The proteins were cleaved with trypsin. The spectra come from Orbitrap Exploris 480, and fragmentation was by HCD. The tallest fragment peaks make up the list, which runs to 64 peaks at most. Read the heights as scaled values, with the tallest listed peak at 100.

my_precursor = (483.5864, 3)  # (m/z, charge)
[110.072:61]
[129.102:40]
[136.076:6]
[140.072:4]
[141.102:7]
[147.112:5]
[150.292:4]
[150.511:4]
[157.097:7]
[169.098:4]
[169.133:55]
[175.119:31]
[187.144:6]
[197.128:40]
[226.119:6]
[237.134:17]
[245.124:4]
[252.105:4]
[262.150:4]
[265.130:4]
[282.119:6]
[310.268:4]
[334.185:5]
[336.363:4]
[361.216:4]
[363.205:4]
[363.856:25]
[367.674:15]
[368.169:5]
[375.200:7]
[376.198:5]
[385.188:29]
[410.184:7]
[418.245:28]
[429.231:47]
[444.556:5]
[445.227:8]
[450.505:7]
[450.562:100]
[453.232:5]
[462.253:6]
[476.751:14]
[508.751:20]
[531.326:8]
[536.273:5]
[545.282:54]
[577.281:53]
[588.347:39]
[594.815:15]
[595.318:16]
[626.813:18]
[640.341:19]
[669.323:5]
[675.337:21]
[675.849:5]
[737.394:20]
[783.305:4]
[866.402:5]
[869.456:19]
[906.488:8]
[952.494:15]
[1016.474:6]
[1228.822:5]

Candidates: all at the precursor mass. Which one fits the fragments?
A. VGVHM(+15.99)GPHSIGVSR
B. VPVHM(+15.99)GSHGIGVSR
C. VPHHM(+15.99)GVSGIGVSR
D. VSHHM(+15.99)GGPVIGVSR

Candidate B. Number of matched b and y ions: 7 for A, 13 for B, 10 for C and 7 for D.

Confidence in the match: confident
Identified fragments: 110.072 [imm H], 129.102 [int. GV-CO], 157.097 [int. GV], 169.133 [a2], 175.119 [y1], 197.128 [b2], 237.134 [int. VH], 245.124 [y2-NH3], 262.150 [y2], 282.119 [int. GSH], 334.185 [int. PVH], 361.216 [y3], 363.205 [y7++], 385.188 [y11+++], 418.245 [y4], 450.562 [y13+++], 462.253 [prec-CH4SO+++], 476.751 [y10-CH4SO++], 508.751 [y10++], 531.326 [y5], 545.282 [y11-CH4SO++], 577.281 [y11++], 588.347 [y6], 594.815 [y12-CH4SO++], 595.318 [y12-CH4SO++ 13C], 626.813 [y12++], 675.337 [y13++], 869.456 [y9], 952.494 [y10-CH4SO]